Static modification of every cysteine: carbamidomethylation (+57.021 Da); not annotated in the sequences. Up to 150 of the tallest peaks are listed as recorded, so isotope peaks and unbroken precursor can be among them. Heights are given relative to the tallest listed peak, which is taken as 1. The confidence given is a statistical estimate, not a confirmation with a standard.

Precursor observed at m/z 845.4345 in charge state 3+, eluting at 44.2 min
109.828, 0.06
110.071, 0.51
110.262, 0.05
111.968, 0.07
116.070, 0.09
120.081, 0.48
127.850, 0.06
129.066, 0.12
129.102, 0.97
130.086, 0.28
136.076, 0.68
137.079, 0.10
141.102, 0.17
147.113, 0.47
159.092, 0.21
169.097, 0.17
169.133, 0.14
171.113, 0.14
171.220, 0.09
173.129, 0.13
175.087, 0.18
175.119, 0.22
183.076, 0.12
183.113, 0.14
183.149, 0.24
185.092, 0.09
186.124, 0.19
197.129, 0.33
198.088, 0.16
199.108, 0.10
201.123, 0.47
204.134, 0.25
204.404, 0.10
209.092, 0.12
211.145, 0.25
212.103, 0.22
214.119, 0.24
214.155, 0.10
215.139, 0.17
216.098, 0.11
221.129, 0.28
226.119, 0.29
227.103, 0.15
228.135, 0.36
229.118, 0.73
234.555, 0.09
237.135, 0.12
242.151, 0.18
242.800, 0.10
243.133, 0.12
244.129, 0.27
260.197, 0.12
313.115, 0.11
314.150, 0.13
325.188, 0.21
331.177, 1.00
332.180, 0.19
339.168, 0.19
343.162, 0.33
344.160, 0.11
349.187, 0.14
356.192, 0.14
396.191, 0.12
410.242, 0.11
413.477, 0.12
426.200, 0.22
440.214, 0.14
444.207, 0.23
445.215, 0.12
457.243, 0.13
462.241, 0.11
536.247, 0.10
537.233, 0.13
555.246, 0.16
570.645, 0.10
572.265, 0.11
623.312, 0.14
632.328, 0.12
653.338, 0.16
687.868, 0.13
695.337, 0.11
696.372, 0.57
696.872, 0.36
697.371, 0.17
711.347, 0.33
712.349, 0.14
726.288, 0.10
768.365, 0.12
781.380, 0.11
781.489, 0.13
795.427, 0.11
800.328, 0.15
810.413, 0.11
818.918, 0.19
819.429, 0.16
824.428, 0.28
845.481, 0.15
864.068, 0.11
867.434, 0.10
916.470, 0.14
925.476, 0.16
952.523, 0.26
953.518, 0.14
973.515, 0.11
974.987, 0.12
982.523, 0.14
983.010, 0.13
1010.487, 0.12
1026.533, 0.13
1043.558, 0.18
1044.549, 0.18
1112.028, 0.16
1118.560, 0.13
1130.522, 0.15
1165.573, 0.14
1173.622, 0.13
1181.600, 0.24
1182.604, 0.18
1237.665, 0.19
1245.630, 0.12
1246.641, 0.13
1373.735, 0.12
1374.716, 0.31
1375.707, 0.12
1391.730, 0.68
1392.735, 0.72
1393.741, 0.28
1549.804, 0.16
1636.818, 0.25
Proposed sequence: LDNTQLNVSGTPLNDKLNTFW[Oxidation]K (0.90)
Molecular formula: C112H176N30O37
Matched intensity: 51%
Bonds covered: 14 of 21
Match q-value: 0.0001
Measured neutral mass: 2533.282 Da
Order not fixed by the main ion series: L1-D2, N7-V8, G10-T11, P12-L13, N14-D15, N18-F20
What each peak is: [(120.081, "imm. F"), (129.102, "y1-H2O"), (130.086, "y1-NH3"), (147.113, "y1"), (159.092, "imm. W"), (201.123, "a2"), (226.119, "internal-VSG-H2O"), (229.118, "b2"), (244.129, "internal-VSG"), (325.188, "internal-PLN"), (331.177, "y2-H2O"), (332.180, "y2-H2O M+1"), (343.162, "b3"), (349.187, "y2"), (356.192, "internal-QLN"), (426.200, "b4-H2O"), (440.214, "internal-PLND"), (444.207, "b4"), (457.243, "internal-NTQL"), (555.246, "b5-NH3"), (572.265, "b5"), (696.372, "y11^2"), (696.872, "y11^2 M+1"), (697.371, "y11^2 M+2"), (711.347, "y5"), (712.349, "y5 M+1"), (781.380, "b7-H2O"), (810.413, "y14-NH3^2"), (818.918, "y14^2"), (824.428, "y6"), (916.470, "y16-H2O^2"), (925.476, "y16^2"), (952.523, "y7"), (953.518, "y7 M+1"), (973.515, "y17-NH3^2"), (1181.600, "y9"), (1182.604, "y9 M+1"), (1373.735, "y11-H2O"), (1374.716, "y11-NH3"), (1375.707, "y11-NH3 M+1"), (1391.730, "y11"), (1392.735, "y11 M+1"), (1393.741, "y11 M+2"), (1549.804, "y13"), (1636.818, "y14")]

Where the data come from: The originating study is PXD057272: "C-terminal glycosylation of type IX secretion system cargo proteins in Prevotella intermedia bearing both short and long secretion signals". Species: Prevotella intermedia ATCC 25611 = DSM 20706. The sample: strain: ATCC 25611; medium: brain-heart infusion and tryptic soy broth with hemin, vitamin K and cysteine; time: 24 h growth. Protease: trypsin. Data acquired on Orbitrap Fusion Lumos.